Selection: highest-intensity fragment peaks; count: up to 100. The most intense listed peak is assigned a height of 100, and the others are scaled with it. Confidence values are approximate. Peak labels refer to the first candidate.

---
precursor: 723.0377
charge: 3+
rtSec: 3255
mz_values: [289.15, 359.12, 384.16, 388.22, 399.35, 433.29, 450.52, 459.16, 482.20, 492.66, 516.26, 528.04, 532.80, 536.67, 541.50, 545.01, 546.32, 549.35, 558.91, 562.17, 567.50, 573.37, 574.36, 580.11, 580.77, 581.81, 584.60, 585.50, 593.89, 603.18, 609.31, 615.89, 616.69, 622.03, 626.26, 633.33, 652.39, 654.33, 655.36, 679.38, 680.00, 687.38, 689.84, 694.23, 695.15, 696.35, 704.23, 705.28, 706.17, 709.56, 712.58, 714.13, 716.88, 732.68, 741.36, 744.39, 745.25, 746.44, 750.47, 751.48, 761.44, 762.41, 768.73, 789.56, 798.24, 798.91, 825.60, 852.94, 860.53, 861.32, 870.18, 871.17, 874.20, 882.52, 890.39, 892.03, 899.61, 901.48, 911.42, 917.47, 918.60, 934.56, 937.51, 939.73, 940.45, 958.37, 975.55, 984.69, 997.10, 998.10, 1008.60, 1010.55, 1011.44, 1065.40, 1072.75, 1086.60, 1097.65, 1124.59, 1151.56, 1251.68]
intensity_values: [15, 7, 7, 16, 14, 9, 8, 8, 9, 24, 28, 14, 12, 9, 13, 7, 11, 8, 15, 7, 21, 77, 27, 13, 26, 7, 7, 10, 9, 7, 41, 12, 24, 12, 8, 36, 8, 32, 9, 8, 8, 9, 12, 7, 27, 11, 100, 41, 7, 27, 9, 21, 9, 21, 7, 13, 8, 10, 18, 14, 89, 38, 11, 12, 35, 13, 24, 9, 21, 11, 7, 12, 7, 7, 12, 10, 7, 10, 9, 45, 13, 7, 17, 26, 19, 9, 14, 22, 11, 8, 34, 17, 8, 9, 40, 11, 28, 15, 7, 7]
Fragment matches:
- y2, 289.15
- y3, 388.22
- y4, 516.26
- y5, 573.37
- y7, 761.44
- y8, 860.53
- y9, 917.47
- b11++, 532.80
- b12, 1151.56
- b14++, 654.33
- b16++, 732.68
- b17++, 798.24
- b19++, 890.39
- b21++, 997.10
- y6-NH3, 687.38
- y7-NH3, 744.39
- y11-NH3, 1086.60
- b10-H2O, 975.55
- b12-H2O++, 567.50
- b15++ or y6, 704.23
- y5 isotope, 574.36
- y7-NH3 isotope, 745.25
- y7 isotope, 762.41
- y9 isotope, 918.60
Best candidate: SN[+0.9840]AILLAHDGASVGVGMGQVNR - probable
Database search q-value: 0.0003; Taxon: Cutibacterium granulosum; Observed mass: 2166.091 Da; Order taken from the database: S1-A11

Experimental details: Material from Cutibacterium granulosum DSM 20700 was analysed. Proteolytic enzyme: trypsin. Spectra were acquired by CID fragmentation; the instrument was Orbitrap Fusion Lumos. Low-resolution MS/MS; allow 0.5 m/z on fragment masses.